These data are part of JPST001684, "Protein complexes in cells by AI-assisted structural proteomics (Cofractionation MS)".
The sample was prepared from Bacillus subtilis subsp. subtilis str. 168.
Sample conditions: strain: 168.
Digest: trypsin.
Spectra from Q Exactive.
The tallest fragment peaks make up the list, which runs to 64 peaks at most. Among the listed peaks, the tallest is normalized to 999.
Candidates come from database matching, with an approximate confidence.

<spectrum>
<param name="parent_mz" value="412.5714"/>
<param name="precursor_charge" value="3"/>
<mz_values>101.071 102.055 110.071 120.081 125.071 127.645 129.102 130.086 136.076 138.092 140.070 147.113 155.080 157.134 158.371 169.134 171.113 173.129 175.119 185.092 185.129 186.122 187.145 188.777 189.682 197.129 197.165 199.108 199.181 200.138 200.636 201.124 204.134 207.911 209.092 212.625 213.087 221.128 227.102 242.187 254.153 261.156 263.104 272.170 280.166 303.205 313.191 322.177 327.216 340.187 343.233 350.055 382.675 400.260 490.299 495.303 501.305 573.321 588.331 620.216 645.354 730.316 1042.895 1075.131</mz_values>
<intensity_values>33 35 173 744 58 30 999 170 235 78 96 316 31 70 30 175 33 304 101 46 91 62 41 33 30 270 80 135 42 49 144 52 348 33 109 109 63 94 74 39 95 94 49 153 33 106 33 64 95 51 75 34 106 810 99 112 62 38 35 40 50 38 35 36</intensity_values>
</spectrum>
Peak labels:
mz,ion
147.11,y1
204.13,y2
303.21,y3
400.26,y4
501.31,y5
588.33,y6
645.35,y7
242.19,b2
343.23,b3
490.30,b4
129.10,y1-18
130.09,y1-17
186.12,y2-18
120.08,F immonium
Interpretation: KITFTGSTPVGK (confidence 0.99)
Mods: none | Calculated mass: 1234.6921 Da | Mass error: +0.2 ppm | Bond coverage: 10 of 11 | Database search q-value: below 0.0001 | Neutral mass: 1234.692 Da